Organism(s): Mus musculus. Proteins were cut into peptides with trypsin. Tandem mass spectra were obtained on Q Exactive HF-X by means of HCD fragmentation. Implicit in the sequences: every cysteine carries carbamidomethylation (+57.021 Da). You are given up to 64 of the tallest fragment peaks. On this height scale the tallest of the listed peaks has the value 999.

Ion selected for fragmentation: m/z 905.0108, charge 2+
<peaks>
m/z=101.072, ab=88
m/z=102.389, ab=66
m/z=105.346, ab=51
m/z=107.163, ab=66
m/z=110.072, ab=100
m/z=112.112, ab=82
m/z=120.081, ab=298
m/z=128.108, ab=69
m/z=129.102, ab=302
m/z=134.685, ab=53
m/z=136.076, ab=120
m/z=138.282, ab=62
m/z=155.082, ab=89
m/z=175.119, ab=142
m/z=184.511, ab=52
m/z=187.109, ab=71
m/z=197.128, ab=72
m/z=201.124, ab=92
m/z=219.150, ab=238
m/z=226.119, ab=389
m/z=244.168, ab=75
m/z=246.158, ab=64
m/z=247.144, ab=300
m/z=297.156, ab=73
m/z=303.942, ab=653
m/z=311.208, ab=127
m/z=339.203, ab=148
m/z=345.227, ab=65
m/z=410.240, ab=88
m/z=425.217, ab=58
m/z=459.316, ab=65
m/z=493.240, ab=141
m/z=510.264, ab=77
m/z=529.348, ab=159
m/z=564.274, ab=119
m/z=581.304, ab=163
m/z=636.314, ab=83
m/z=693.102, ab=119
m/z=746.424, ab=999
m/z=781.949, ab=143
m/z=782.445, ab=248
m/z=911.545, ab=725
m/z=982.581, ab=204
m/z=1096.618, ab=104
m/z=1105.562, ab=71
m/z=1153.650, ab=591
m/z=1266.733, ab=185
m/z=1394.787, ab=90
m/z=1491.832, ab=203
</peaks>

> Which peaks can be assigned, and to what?
- y1, 175.119
- y2, 246.158
- y3, 345.227
- y5, 529.348
- y8, 911.545
- y9, 982.581
- y10, 1096.618
- y11, 1153.650
- y12, 1266.733
- y14, 1394.787
- y15, 1491.832
- y15++, 746.424
- y16++, 781.949
- b2, 247.144
- a2, 219.150
- internal PG, 155.082
- internal APG, 226.119
- internal APGA, 297.156
- internal PGAL, 339.203
- internal PGALGN, 510.264
- Imm-F, 120.081
- y16++ isotope, 782.445

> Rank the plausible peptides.
FVAPGALGNAPWVALVAR (0.99)

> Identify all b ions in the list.
b2.